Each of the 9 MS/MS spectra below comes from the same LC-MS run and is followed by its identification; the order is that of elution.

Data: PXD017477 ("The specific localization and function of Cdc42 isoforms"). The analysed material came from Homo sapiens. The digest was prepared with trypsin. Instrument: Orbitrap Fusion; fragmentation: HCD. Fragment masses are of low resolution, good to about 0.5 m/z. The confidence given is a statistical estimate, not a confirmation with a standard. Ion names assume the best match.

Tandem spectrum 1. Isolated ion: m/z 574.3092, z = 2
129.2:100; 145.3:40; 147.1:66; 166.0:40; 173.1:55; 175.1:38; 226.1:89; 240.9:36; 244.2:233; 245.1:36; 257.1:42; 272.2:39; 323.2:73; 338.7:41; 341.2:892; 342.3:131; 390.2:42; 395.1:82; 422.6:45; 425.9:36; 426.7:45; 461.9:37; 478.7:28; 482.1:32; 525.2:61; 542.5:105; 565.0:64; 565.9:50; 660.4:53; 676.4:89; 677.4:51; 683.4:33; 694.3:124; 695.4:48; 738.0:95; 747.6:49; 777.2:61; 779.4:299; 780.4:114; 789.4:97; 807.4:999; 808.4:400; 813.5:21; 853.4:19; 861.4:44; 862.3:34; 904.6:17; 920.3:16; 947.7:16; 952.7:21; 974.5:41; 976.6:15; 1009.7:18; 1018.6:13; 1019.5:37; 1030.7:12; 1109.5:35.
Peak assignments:
* 147.1 = y1+
* 244.2 = y2+
* 341.2 = y3+
* 694.3 = b6+
* 807.4 = b7+
* 129.2 = y1-H2O+
* 226.1 = y2-H2O+
* 323.2 = y3-H2O+
* 676.4 = b6-H2O+
* 789.4 = b7-H2O+
* 395.1 = b7-H2O++
* 779.4 = a7+
* 677.4 = b6-H2O+ 13C
* 695.4 = b6+ 13C
* 808.4 = b7+ 13C
Best hit: TRDYASLPPK (0.90)
Mods: none | Monoisotopic mass: 1146.6033 Da | Protein match: Dynamin-binding protein (DNMBP, Q6XZF7) | Protein's organism: Homo sapiens | Neutral mass: 1146.604 Da | Order not shown by the fragments: T1-S6

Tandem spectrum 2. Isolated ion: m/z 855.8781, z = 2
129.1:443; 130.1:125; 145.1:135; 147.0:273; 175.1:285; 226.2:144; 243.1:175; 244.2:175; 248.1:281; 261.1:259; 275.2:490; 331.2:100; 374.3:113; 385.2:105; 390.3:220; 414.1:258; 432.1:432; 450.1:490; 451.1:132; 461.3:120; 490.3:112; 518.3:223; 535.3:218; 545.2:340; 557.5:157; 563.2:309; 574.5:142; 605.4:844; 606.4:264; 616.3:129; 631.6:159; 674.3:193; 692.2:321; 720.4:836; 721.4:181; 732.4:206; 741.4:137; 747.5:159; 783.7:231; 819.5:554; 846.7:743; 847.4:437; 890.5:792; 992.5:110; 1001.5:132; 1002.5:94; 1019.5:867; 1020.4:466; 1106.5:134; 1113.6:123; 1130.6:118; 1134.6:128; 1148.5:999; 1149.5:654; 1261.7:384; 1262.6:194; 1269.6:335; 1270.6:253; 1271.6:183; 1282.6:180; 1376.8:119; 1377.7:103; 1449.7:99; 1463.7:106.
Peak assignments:
* 147.0 = y1+
* 275.2 = y2+
* 390.3 = y3+
* 461.3 = y4+
* 518.3 = y5+
* 605.4 = y6+
* 720.4 = y7+
* 819.5 = y8+
* 890.5 = y9+
* 1019.5 = y10+
* 1148.5 = y11+
* 1261.7 = y12+
* 631.6 = y12++
* 1376.8 = y13+
* 1463.7 = y14+
* 732.4 = y14++
* 145.1 = b2+
* 248.1 = b3+
* 450.1 = b5+
* 563.2 = b6+
* 692.2 = b7+
* 1106.5 = b11+
* 129.1 = y1-H2O+
* 1001.5 = y10-H2O+
* 1130.6 = y11-H2O+
* 432.1 = b5-H2O+
* 545.2 = b6-H2O+
* 674.3 = b7-H2O+
* 535.3 = a6+
* 846.7 = precursor-H2O++
* 451.1 = b5+ 13C
* 606.4 = y6+ 13C
* 721.4 = y7+ 13C
* 1020.4 = y10+ 13C
* 1149.5 = y11+ 13C
* 1262.6 = y12+ 13C
* 1377.7 = y13+ 13C
Best hit: SGCSDLEEAVDSGADKK (0.90)
Protein match: Golgi-specific brefeldin A-resistance guanine nucleotide exchange factor 1 (GBF1, Q92538) | Protein's organism: Homo sapiens | Neutral mass: 1709.742 Da

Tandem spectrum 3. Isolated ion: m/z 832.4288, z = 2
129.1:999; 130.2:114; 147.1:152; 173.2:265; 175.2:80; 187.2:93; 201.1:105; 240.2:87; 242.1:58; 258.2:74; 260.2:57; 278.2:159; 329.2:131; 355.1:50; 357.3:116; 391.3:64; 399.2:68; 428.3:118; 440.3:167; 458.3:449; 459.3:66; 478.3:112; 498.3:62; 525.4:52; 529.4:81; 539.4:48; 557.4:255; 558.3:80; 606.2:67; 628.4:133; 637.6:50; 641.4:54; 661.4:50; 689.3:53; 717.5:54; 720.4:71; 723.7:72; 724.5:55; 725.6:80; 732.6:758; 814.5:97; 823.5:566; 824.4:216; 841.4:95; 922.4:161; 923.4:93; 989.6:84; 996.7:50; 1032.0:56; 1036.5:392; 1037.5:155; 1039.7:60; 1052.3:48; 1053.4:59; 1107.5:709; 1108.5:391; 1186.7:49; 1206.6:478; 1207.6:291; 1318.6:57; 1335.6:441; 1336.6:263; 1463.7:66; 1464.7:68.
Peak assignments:
* 147.1 = y1+
* 278.2 = y2+
* 391.3 = y3+
* 478.3 = y4+
* 606.2 = y5+
* 720.4 = y6+
* 922.4 = y8+
* 1036.5 = y9+
* 1107.5 = y10+
* 1206.6 = y11+
* 1335.6 = y12+
* 1463.7 = y13+
* 732.6 = y13++
* 201.1 = b2+
* 329.2 = b3+
* 458.3 = b4+
* 557.4 = b5+
* 628.4 = b6+
* 841.4 = b8+
* 1186.7 = b11+
* 129.1 = y1-H2O+
* 260.2 = y2-H2O+
* 1318.6 = y12-NH3+
* 440.3 = b4-H2O+
* 539.4 = b5-H2O+
* 173.2 = a2+
* 529.4 = a5+
* 459.3 = b4+ 13C
* 558.3 = b5+ 13C
* 923.4 = y8+ 13C
* 1037.5 = y9+ 13C
* 1108.5 = y10+ 13C
* 1207.6 = y11+ 13C
* 1336.6 = y12+ 13C
* 1464.7 = y13+ 13C
Best hit: SIKEVANVCNQSLMK (0.90)
Protein match: Protein VAC14 homolog (VAC14, Q08AM6) | Protein's organism: Homo sapiens | Neutral mass: 1662.843 Da

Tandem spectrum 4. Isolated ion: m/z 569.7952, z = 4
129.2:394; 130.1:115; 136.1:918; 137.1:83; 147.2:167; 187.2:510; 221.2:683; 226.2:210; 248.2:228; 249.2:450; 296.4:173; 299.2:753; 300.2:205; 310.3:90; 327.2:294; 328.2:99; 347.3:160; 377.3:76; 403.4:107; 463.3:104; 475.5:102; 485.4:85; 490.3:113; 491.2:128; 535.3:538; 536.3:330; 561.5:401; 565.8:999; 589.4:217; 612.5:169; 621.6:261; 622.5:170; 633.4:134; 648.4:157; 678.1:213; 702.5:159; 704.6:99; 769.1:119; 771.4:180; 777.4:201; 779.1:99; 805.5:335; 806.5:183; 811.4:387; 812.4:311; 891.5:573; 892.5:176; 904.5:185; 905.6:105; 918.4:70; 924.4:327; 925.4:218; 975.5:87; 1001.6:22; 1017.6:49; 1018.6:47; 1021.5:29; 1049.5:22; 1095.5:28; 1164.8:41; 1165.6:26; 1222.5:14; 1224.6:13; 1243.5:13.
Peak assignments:
* 147.2 = y1+
* 248.2 = y2+
* 347.3 = y3+
* 475.5 = y4+
* 589.4 = y5+
* 702.5 = y6+
* 805.5 = y7+
* 403.4 = y7++
* 904.5 = y8+
* 1017.6 = y9+
* 1164.8 = y10+
* 704.6 = y12++
* 769.1 = y13++
* 129.2 = y1-H2O+
* 249.2 = b2-NH3+
* 377.3 = b3-NH3+
* 490.3 = b4-H2O+
* 1095.5 = b9-NH3+
* 678.1 = b11-H2O++
* 779.1 = b13-H2O++
* 491.2 = b4-NH3+ or b12+++
* 806.5 = y7+ 13C
* 905.6 = y8+ 13C
* 1165.6 = y10+ 13C
Best hit: QHQNTMEDKFIVCLNKVTK (0.90)
Protein match: DNA-dependent protein kinase catalytic subunit (PRKDC, P78527) | Protein's organism: Homo sapiens | Neutral mass: 2275.152 Da

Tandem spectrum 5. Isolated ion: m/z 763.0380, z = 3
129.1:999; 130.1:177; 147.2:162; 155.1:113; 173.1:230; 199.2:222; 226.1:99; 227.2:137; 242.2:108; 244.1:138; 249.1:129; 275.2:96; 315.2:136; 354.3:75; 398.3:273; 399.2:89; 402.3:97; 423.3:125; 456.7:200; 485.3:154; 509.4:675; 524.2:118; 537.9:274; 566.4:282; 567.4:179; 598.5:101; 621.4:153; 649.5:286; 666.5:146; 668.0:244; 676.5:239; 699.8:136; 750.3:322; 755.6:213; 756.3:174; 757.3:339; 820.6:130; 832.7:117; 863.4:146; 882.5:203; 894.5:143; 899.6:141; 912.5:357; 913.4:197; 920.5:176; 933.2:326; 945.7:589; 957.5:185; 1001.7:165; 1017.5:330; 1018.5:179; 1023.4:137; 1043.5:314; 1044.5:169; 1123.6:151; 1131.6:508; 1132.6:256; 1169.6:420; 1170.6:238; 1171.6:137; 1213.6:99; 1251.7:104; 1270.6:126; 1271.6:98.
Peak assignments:
* 147.2 = y1+
* 621.4 = y5+
* 750.3 = y6+
* 863.4 = y7+
* 920.5 = y8+
* 1017.5 = y9+
* 509.4 = y9++
* 537.9 = y10++
* 1131.6 = y11+
* 566.4 = y11++
* 882.5 = y17++
* 933.2 = y18++
* 1001.7 = y19++
* 668.0 = y19+++
* 173.1 = b2+
* 423.3 = b4+
* 524.2 = b5+
* 912.5 = b9+
* 456.7 = b9++
* 1043.5 = b10+
* 1213.6 = b12+
* 1270.6 = b13+
* 129.1 = y1-H2O+
* 155.1 = b2-H2O+
* 894.5 = b9-H2O+
* 598.5 = b12-H2O++
* 757.3 = precursor-H2O+++
* 913.4 = b9+ 13C
* 1018.5 = y9+ 13C
* 1044.5 = b10+ 13C
* 1132.6 = y11+ 13C
* 1271.6 = b13+ 13C
Best hit: TAIHTAAMDMLGGPGIESQCRK (0.90)
Protein match: Hydroxysteroid dehydrogenase-like protein 2 (HSDL2, Q6YN16) | Protein's organism: Homo sapiens | Neutral mass: 2286.092 Da

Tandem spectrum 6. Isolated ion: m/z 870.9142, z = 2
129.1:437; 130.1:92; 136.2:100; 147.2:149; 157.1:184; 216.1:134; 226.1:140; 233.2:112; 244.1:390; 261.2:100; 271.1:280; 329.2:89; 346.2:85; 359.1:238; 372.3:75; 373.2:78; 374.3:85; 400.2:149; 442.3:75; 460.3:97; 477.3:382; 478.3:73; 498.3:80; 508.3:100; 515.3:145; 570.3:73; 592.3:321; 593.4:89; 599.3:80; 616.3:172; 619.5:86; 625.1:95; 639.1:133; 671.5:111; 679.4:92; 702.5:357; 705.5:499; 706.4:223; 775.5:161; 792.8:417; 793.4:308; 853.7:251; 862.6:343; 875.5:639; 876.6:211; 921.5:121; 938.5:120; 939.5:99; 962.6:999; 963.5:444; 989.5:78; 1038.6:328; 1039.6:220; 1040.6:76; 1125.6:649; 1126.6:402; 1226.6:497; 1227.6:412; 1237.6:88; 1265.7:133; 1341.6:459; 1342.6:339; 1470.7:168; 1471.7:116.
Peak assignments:
* 147.2 = y1+
* 374.3 = y3+
* 477.3 = y4+
* 592.3 = y5+
* 705.5 = y6+
* 875.5 = y8+
* 962.6 = y9+
* 1125.6 = y10+
* 1226.6 = y11+
* 1341.6 = y12+
* 671.5 = y12++
* 1470.7 = y13+
* 792.8 = y14++
* 157.1 = b2+
* 271.1 = b3+
* 400.2 = b4+
* 515.3 = b5+
* 616.3 = b6+
* 460.3 = y4-NH3+
* 498.3 = b5-NH3+
* 599.3 = b6-NH3+
* 129.1 = a2+
* 372.3 = a4+
* 136.2 = Imm-Y
* 478.3 = y4+ 13C
* 593.4 = y5+ 13C
* 706.4 = y6+ 13C
* 876.6 = y8+ 13C
* 963.5 = y9+ 13C
* 1126.6 = y10+ 13C
* 1227.6 = y11+ 13C
* 1342.6 = y12+ 13C
* 1471.7 = y13+ 13C
Best hit: GVNEDTYSGILDCARK (0.90)
Protein match: Mitochondrial glutamate carrier 1 (SLC25A22, Q9H936) | Protein's organism: Homo sapiens | Neutral mass: 1739.814 Da

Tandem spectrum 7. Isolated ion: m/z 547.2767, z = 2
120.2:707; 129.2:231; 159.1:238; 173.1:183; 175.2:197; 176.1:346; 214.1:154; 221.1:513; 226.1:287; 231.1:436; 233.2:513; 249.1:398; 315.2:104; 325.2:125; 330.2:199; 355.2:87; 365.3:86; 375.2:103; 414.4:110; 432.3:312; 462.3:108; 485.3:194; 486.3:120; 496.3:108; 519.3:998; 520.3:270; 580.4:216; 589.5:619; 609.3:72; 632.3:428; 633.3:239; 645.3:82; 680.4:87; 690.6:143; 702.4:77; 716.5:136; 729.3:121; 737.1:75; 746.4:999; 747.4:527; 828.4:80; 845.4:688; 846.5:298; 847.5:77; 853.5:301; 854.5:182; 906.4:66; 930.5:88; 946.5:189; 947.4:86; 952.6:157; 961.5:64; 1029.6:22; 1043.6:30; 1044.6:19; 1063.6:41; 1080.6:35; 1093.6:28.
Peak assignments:
* 175.2 = y1+
* 375.2 = y3+
* 432.3 = y4+
* 519.3 = y5+
* 632.3 = y6+
* 746.4 = y7+
* 845.4 = y8+
* 946.5 = y9+
* 249.1 = b2+
* 462.3 = b4+
* 729.3 = y7-NH3+
* 828.4 = y8-NH3+
* 231.1 = b2-H2O+
* 330.2 = b3-H2O+
* 645.3 = b6-NH3+
* 702.4 = b7-NH3+
* 221.1 = a2+
* 414.4 = y8-H2O++ or y4-H2O+
* 520.3 = y5+ 13C
* 747.4 = y7+ 13C
* 846.5 = y8+ 13C
* 947.4 = y9+ 13C
Best hit: FTVNLSGCPR (0.90)
Protein match: Mini-chromosome maintenance complex-binding protein (MCMBP, Q9BTE3) | Protein's organism: Homo sapiens | Neutral mass: 1092.539 Da

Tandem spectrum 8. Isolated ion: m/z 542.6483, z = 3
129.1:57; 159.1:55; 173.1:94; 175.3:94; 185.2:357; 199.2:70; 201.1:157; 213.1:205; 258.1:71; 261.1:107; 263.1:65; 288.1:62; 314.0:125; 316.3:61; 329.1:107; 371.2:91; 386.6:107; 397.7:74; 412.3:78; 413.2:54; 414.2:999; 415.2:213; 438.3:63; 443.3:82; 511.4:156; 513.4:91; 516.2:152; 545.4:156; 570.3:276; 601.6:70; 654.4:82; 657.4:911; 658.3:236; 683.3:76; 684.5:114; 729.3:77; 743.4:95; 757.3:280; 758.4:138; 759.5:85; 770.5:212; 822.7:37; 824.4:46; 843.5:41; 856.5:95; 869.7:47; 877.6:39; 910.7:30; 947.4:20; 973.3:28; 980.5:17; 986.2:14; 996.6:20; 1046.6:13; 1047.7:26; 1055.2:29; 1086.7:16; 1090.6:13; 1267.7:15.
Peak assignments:
* 159.1 = y3++
* 414.2 = y4+
* 513.4 = y5+
* 570.3 = y6+
* 657.4 = y7+
* 329.1 = y7++
* 770.5 = y8+
* 869.7 = y9+
* 213.1 = b2+
* 654.4 = b6+
* 757.3 = b7+
* 856.5 = b8+
* 129.1 = y1-H2O+
* 185.2 = a2+
* 415.2 = y4+ 13C
* 658.3 = y7+ 13C
* 758.4 = b7+ 13C
Best hit: VLQEALCVISGVPGLK (0.90)
Protein match: Stalled ribosome sensor GCN1 (GCN1, Q92616) | Protein's organism: Homo sapiens | Neutral mass: 1624.923 Da

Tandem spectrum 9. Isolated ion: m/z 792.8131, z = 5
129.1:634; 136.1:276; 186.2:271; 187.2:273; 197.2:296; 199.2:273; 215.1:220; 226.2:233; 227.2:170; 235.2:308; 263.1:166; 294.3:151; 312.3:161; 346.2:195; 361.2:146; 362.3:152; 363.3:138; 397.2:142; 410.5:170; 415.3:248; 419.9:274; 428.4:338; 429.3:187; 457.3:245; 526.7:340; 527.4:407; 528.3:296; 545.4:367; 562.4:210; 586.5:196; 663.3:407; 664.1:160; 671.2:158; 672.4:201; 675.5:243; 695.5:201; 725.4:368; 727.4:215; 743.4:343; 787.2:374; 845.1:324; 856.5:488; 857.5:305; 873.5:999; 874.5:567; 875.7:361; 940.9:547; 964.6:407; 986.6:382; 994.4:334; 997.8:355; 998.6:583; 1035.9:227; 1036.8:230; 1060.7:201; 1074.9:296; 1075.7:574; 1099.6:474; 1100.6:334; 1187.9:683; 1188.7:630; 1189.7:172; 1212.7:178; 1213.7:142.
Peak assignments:
* 415.3 = y3+
* 562.4 = y4+
* 873.5 = y7+
* 986.6 = y8+
* 1099.6 = y9+
* 1212.7 = y10+
* 1187.9 = y20++
* 940.9 = y24+++
* 1035.9 = y27+++
* 361.2 = b3+
* 545.4 = b5+
* 743.4 = b7+
* 856.5 = b8+
* 129.1 = y1-H2O+
* 397.2 = y3-H2O+
* 215.1 = b2-NH3+
* 457.3 = b4-NH3+
* 725.4 = b7-H2O+
* 675.5 = y5+ or y11++
* 857.5 = b8+ 13C
* 874.5 = y7+ 13C
* 1100.6 = y9+ 13C
* 1213.7 = y10+ 13C
Best hit: QCELAPTLLTAMEGKPQPQQDSLMHLLIPTLFHMK (0.90)
Protein match: Proteasome adapter and scaffold protein ECM29 (ECPAS, Q5VYK3) | Protein's organism: Homo sapiens | Neutral mass: 3959.029 Da